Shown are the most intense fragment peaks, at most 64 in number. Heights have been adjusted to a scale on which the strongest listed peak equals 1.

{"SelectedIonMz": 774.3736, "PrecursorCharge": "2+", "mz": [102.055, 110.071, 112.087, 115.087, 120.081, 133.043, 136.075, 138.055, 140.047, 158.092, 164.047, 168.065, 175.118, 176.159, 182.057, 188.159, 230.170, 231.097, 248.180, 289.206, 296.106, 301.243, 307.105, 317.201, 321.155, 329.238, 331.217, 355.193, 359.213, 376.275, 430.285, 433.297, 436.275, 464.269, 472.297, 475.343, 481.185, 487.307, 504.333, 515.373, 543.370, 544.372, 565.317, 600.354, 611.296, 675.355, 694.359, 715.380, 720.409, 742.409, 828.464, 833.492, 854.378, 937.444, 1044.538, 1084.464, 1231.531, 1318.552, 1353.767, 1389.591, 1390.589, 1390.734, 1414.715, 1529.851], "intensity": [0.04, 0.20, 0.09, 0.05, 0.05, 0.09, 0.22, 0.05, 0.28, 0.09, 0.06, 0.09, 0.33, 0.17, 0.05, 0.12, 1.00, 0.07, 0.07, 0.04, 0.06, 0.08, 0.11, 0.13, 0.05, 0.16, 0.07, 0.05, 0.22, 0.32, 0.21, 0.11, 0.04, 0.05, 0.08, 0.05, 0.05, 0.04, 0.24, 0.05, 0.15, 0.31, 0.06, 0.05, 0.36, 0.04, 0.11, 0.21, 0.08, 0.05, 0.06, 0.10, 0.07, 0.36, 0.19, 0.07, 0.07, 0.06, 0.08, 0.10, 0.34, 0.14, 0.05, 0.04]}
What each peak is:
102.055,Imm-E
112.087,Imm-R-NH3
120.081,Imm-F
133.043,Imm-C(cam)
136.075,Imm-Y
158.092,y1-NH3
175.118,y1
230.170,cleaved tag
289.206,a1
317.201,b1
321.155,y2-NH3
436.275,a2
464.269,b2
481.185,y3-NH3
565.317,b3
611.296,y4
694.359,b4
854.378,y6
937.444,b6
1084.464,y8
1231.531,y9
Interpretation: (tmt)-SFTEQDLC(cam)YR [almost certain, 99%]
Chemical formula: C64[13C]4H103N16[15N]O22S
Precursor mass error: +2.4 ppm
Share of listed intensity explained: 40%
Bonds covered: 6 of 9
From protein: Kazal-like domain-containing protein (NEMVEDRAFT_v1g247942, A7SXF8)
Species: Nematostella vectensis
Precursor neutral mass: 1546.733 Da
Residues the ladder does not order: Q5-D6, L7-Y9

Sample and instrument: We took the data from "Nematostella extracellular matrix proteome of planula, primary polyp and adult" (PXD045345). Organism(s): Nematostella vectensis. Experimental condition: material: decellularized mesoglea (extracellular matrix). The digest was prepared with trypsin. Measurements were performed with Q Exactive as the instrument.